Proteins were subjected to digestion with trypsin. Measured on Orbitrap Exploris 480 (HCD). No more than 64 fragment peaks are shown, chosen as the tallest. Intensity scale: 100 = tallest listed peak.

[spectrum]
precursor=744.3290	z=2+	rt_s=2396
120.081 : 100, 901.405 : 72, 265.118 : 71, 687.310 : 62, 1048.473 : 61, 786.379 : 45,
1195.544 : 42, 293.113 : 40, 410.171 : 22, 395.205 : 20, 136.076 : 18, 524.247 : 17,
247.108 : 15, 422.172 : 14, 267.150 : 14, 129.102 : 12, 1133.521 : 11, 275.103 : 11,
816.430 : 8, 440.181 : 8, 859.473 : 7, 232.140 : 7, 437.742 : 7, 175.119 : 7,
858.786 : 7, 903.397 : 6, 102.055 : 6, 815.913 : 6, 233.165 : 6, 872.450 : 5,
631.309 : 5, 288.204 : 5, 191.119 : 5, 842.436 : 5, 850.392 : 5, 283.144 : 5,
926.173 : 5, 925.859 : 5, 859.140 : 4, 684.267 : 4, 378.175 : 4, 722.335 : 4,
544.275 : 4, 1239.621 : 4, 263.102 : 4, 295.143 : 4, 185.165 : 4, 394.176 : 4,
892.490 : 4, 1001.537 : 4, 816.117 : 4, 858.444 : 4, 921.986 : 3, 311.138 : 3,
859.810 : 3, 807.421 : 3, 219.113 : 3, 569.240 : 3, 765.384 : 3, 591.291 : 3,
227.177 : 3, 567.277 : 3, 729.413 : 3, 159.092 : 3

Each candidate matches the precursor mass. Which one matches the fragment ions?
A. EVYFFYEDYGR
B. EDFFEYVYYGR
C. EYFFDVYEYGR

Chosen: C (EYFFDVYEYGR). The b and y ion matches total 3 for A, 3 for B and 11 for C.

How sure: very strong
Assigned peaks: 120.081: imm F, 901.405: y7, 265.118: a2, 687.310: y5, 1048.473: y8, 786.379: y6, 1195.544: y9, 293.113: b2, 410.171: internal FFD, 395.205: y3, 136.076: imm Y, 524.247: y4, 422.172: b3-H2O, 267.150: internal FF-CO, 275.103: b2-H2O, 440.181: b3, 232.140: y2, 175.119: y1, 102.055: a1, 283.144: internal YF-CO, 684.267: b5-H2O, 378.175: y3-NH3, 263.102: internal FD, 295.143: internal FF, 311.138: internal YF, 569.240: b4-H2O